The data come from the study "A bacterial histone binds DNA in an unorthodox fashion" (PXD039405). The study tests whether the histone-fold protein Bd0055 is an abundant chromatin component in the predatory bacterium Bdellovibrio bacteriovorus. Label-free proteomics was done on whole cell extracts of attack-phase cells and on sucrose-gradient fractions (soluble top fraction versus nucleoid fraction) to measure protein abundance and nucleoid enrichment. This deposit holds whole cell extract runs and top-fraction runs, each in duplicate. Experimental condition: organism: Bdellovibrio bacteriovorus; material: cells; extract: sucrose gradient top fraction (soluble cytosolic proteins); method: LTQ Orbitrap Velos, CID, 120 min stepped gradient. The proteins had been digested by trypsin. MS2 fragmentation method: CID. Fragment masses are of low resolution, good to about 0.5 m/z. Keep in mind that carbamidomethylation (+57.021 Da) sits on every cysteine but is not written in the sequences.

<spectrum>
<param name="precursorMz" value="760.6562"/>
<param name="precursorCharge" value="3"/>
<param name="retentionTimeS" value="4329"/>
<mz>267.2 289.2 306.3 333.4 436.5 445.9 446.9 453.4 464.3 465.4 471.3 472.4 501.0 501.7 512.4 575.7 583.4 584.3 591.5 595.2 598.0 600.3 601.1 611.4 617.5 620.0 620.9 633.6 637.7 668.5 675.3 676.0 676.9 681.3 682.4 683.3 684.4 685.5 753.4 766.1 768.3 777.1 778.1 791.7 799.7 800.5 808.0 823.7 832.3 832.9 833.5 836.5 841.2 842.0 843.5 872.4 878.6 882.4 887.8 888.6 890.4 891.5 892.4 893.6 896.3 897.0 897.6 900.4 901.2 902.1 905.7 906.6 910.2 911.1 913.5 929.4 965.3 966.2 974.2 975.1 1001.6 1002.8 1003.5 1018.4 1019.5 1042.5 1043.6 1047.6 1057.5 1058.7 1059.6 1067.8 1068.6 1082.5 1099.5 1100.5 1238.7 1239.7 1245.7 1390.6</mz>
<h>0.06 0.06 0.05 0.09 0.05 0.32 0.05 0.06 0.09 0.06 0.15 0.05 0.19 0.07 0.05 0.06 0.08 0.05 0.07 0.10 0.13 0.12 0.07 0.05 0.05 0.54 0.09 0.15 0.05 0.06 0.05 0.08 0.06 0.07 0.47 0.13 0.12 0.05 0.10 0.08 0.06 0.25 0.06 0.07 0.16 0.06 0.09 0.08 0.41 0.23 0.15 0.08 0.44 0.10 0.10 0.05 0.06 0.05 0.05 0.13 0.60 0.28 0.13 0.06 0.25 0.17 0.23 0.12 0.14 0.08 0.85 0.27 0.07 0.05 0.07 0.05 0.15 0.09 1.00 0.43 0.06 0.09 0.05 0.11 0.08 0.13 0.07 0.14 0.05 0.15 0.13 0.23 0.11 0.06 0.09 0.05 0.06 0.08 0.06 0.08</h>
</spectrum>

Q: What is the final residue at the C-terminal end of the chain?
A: Lysine (K)

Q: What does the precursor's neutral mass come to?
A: The value is 2278.947 Da, the product of (m/z − 1.00728) and 3.

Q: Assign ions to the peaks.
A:
* 333.4 = y3 +GEK
* 464.3 = y4 +M
* 595.2 = y5 +M
* 682.4 = y6 +S
* 753.4 = y7 +A
* 890.4 = y8 +H
* 445.9 = y8 2+
* 1018.4 = y9 +Q
* 591.5 = y10 2+ +Y
* 1238.7 = y11 +G
* 620.0 = y11 2+
* 777.1 = y14 2+ +ANE
* 841.2 = y15 2+ +Q
* 905.7 = y16 2+ +E
* 974.2 = y17 2+ +H
* 1047.6 = y18 2+ +F
* 471.3 = b3 +WFH
* 600.3 = b4 +E
* 913.5 = b7 +QAN
* 1042.5 = b8 +E
* 1099.5 = b9 +G
* 1390.6 = b11 +YQ
* 843.5 = b14 2+ +HAS
* 1067.8 = b18 2+
* 872.4 = y8-H2O
* 501.0 = y9-H2O 2+
* 453.4 = b3-H2O
* 1058.7 = b18-H2O 2+
* 306.3 = a2
* 472.4 = b3 13C
* 683.3 = y6 13C
* 891.5 = y8 13C
* 1019.5 = y9 13C
* 1043.6 = b8 13C
* 1100.5 = b9 13C

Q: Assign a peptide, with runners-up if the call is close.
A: {"WFHEQANEGYQHASMMGEK": "almost certain"}

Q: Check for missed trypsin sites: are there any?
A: No missed sites.